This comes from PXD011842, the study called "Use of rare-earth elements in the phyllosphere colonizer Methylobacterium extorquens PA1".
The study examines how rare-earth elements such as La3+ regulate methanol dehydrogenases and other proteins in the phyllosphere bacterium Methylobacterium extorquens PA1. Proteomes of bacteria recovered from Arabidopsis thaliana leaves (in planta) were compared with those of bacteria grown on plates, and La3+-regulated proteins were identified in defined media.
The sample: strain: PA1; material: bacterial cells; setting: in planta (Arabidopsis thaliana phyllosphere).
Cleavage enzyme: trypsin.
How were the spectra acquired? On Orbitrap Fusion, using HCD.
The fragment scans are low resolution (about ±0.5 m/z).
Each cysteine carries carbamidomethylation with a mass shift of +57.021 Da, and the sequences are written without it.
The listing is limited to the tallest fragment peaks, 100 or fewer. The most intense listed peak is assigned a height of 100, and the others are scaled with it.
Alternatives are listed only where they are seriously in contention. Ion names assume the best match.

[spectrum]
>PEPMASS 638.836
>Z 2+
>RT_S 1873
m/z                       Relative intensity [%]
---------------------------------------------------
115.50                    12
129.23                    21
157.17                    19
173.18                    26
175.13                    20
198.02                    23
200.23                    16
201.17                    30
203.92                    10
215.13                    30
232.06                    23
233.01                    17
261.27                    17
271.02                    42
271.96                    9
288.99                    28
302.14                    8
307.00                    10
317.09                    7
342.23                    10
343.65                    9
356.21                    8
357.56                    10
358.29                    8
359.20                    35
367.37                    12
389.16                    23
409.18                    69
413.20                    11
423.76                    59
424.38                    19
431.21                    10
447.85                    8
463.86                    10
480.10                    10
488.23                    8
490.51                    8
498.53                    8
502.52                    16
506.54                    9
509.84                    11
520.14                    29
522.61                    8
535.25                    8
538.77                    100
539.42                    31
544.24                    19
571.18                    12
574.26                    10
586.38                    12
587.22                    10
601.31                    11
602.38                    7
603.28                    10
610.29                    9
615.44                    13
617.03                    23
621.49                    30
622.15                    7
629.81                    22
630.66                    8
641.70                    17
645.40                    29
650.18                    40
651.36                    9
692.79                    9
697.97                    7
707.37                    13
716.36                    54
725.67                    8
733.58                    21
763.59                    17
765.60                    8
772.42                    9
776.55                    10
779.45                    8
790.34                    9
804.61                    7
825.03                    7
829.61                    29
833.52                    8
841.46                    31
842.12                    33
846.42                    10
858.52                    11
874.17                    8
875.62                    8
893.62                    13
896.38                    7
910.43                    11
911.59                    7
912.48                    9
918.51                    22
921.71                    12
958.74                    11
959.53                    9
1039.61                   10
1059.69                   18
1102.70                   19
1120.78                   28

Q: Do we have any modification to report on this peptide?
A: No modifications to list.

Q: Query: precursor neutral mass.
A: 1275.657 Da, which is the difference m/z − 1.00728 multiplied by 2.

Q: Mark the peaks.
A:
538.77 → y9(2+)
423.76 → y7(2+)
359.20 → y3
201.17 → b2
173.18 → a2
629.81 → p-H2O(2+)
918.51 → b8
733.58 → y6
175.13 → y1
1102.70 → b10
544.24 → b5
157.17 → y1-H2O
615.44 → b6
367.37 → y6(2+)
413.20 → b4-H2O
342.23 → y3-NH3
431.21 → b4
846.42 → y7
302.14 → b3
488.23 → y8(2+)

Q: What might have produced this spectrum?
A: AETEIAFRPSR - 0.99

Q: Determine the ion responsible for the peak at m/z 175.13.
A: m/z 175.13 is assigned as y1, that is, the last residue (R), charge 1+.